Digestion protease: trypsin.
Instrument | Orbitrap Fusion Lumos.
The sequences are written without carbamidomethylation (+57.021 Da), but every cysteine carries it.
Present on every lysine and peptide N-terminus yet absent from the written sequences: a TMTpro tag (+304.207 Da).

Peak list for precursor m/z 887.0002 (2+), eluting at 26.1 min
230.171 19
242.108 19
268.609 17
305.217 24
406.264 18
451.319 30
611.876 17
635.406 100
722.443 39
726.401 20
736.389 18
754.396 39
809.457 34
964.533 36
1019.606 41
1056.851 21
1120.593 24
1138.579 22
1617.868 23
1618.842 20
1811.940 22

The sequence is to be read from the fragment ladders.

The neutral mass is 1771.986 Da for the 2+ precursor at m/z 887.0002.

y-ion ladder, read starting at the C-terminus, from H2O plus a proton (19.018):
y1 451.319: +432.301 = K(+304.21)
y3 635.406: +184.087 = a gap that may be P + S (this step gives no order)
y4 722.443: +87.037 = S
y5 809.457: +87.014 = S
y7 1019.606: +210.149 = a gap that may be L/I + P (this step gives no order)
Going from the last y ion to the whole peptide (MH+): 753.39 = a gap, not read here

The b ions, taken from the N-terminus, build up from a proton (1.007):
b1 406.264: +405.257 = T with the terminal +304.21
b(n) 754.396: +348.132 = a gap, not read here
b(n) 964.533: +210.137 = a gap that may be L/I + P (this step gives no order)
b(n) 1138.579: +174.046 = possibly S + S
How far from the last b ion to MH+ minus water? 616.40 = a gap, not read here

Partial sequence: T[348.132 Da][210.137 Da]SS[184.087 Da]K.

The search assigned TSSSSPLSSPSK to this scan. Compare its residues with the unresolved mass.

The gap of 348.132 is SSSS, calculated 348.128.
The gap of 210.137 is PL, calculated 210.137.
The gap of 184.087 is PS, calculated 184.085.
Its calculated mass is 1771.981 Da, and the precursor gives 1771.986.

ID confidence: 99%
Assignments: 451.32 = y1, 635.41 = y3, 722.44 = y4, 809.46 = y5, 1019.61 = y7, 406.26 = b1, 754.40 = b5, 964.53 = b7, 1138.58 = b9, 736.39 = b5-H2O, 1120.59 = b9-H2O, 726.40 = a5, 305.22 = tag ion